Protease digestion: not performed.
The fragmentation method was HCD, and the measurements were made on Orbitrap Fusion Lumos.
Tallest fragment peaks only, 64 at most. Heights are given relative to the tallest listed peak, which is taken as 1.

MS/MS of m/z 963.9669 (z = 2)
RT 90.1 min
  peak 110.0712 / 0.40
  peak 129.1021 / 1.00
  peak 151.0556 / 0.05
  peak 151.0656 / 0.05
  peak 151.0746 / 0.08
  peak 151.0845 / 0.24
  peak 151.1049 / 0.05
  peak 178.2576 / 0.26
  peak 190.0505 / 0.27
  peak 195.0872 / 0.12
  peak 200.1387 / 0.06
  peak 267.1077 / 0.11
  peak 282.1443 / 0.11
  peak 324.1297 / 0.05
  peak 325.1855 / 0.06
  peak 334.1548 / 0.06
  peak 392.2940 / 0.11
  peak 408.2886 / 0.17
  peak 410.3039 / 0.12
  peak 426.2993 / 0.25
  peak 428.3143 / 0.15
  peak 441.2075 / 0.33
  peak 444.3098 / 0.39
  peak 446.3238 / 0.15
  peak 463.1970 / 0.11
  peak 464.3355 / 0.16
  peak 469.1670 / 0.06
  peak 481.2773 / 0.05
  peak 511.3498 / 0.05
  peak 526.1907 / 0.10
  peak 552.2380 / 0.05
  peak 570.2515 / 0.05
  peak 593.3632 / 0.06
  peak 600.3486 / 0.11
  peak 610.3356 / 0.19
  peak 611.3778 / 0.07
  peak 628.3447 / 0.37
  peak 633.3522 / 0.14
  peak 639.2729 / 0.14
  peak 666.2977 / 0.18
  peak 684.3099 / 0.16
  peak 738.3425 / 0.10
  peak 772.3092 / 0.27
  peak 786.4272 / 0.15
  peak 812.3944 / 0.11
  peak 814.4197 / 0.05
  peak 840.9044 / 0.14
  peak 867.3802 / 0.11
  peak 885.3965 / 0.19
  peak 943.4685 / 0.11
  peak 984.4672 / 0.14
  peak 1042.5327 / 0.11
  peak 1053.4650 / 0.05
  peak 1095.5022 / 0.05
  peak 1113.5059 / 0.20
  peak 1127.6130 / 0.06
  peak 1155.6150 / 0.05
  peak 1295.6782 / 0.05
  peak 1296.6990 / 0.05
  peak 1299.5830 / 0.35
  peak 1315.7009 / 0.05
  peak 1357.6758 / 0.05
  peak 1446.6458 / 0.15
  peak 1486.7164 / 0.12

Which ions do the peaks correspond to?
441.2075	y4
570.2515	y5
772.3092	y7
885.3965	y8
984.4672	y9
1113.5059	y10
1299.5830	y11
1446.6458	y12
282.1443	b3
481.2773	b5
628.3447	b6
814.4197	b7
943.4685	b8
1042.5327	b9
1155.6150	b10
1357.6758	b12
1486.7164	b13
812.3944	b14++
840.9044	b15++
552.2380	y5-H2O
867.3802	y8-H2O
1095.5022	y10-H2O
610.3356	b6-H2O
600.3486	a6
786.4272	a7
324.1297	EHG internal
463.1970	FWE internal
469.1670	SDEH internal
110.0712	imm H

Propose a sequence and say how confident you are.
#1 [Gln->pyro-Glu]-QIGAKFWEVISDEHGID, probability 99%

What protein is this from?
Tubulin beta-3 chain (TUBB3, Q13509), residues 15 to 31 (shared; other genes: 5).

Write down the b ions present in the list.
b3, b5, b6, b7, b8, b9, b10, b12, b13, b14 and b15.

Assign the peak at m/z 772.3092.
At m/z 772.3092: y7, corresponding to the last 7 residues (SDEHGID), charge 1+.